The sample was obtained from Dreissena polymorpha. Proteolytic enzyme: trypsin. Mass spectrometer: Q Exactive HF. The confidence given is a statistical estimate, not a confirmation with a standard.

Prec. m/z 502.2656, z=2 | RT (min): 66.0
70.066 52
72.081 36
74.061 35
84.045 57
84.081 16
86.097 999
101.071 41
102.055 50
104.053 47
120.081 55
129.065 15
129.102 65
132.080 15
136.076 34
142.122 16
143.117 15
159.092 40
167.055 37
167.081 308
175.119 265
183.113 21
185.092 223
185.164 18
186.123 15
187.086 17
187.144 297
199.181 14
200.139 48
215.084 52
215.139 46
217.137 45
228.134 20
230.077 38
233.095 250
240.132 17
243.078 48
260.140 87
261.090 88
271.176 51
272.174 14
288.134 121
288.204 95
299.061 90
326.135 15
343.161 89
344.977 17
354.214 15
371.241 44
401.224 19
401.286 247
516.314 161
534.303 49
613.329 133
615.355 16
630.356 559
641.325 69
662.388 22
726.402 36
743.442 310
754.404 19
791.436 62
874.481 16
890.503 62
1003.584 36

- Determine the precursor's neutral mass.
  First m/z − 1.00728, then × 2: 1002.517 Da.

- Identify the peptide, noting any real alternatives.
  EMINDLLR (almost certain)

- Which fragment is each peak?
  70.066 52 n/a
72.081 36 n/a
74.061 35 n/a
84.045 57 E-H2O immonium
84.081 16 n/a
86.097 999 L/I immonium
101.071 41 n/a
102.055 50 a1
104.053 47 M immonium
120.081 55 n/a
129.065 15 n/a
129.102 65 n/a
132.080 15 n/a
136.076 34 n/a
142.122 16 n/a
143.117 15 n/a
159.092 40 n/a
167.055 37 n/a
167.081 308 n/a
175.119 265 y1
183.113 21 n/a
185.092 223 n/a
185.164 18 n/a
186.123 15 n/a
187.086 17 n/a
187.144 297 n/a
199.181 14 n/a
200.139 48 int(IN-CO)
215.084 52 n/a
215.139 46 n/a
217.137 45 n/a
228.134 20 int(IN)
230.077 38 int(ND)
233.095 250 a2
240.132 17 n/a
243.078 48 b2-H2O
260.140 87 n/a
261.090 88 b2
271.176 51 y2-NH3
272.174 14 n/a
288.134 121 n/a
288.204 95 y2
299.061 90 n/a
326.135 15 n/a
343.161 89 int(IND)
344.977 17 n/a
354.214 15 n/a
371.241 44 n/a
401.224 19 n/a
401.286 247 y3
516.314 161 y4
534.303 49 n/a
613.329 133 y5-NH3
615.355 16 n/a
630.356 559 y5
641.325 69 n/a
662.388 22 n/a
726.402 36 n/a
743.442 310 y6
754.404 19 n/a
791.436 62 n/a
874.481 16 y7
890.503 62 n/a
1003.584 36 n/a
Apparently also in the isolation window: TLTWLVEKYPVR, 3+, precursor 502.29. Ions: b2 215.139, y3 371.241, y4 534.303, y6 791.436, y7 890.503